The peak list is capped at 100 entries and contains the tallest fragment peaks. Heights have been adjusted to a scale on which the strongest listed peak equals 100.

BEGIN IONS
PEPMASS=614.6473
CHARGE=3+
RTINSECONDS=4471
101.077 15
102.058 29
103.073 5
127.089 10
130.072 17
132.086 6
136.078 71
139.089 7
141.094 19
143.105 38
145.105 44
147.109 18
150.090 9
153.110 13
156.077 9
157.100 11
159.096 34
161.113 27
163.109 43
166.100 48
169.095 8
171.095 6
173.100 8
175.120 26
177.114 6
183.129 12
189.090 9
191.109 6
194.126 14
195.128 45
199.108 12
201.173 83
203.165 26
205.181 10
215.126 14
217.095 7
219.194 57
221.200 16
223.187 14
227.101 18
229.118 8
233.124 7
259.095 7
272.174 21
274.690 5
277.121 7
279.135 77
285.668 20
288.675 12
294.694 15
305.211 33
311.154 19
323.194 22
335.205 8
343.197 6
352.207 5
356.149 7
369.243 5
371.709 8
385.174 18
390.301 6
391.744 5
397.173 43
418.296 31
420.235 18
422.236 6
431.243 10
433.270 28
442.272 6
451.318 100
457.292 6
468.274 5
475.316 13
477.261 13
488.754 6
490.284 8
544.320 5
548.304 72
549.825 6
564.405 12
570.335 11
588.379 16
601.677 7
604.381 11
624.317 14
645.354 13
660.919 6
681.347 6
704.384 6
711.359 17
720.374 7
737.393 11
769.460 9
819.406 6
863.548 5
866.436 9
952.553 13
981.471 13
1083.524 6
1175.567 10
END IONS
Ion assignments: 451.318 is y1 +K[iTRAQ8plex] | 588.379 is y2 +H | 294.694 is y2 2+ | 352.207 is y3 2+ +N[Deamidated] | 431.243 is y5 2+ +TG | 488.754 is y6 2+ +D | 418.296 is b1 +[iTRAQ8plex]-L | 475.316 is b2 +G | 624.317 is b3 +C[Methylthio] | 737.393 is b4 +I | 866.436 is b5 +E | 981.471 is b6 +D | 422.236 is y5-H2O 2+ | 390.301 is a1 | 305.211 is whole tag
Candidate: [iTRAQ8plex]-LGC[Methylthio]IEDTGN[Deamidated]HK[iTRAQ8plex]
Confidence: 90%
Lower-ranked matches: n/a
Modifications: an iTRAQ 8-plex tag on the N-terminus, methylthio (MMTS) blocking on C3, deamidation on N9 and an iTRAQ 8-plex tag on K11 | Precursor mass error: -3.9 ppm | Cleavages seen: 9 of 10 | Residues the ladder does not order: T7-G8

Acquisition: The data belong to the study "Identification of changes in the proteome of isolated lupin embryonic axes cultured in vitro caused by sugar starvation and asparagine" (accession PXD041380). Species listed for the study: Lupinus albus and Lupinus mutabilis. Recorded for this sample: material: embryonic axes; time: 96 h in vitro culture; medium: Heller medium. Proteins were proteolysed with trypsin. Spectra from Q Exactive.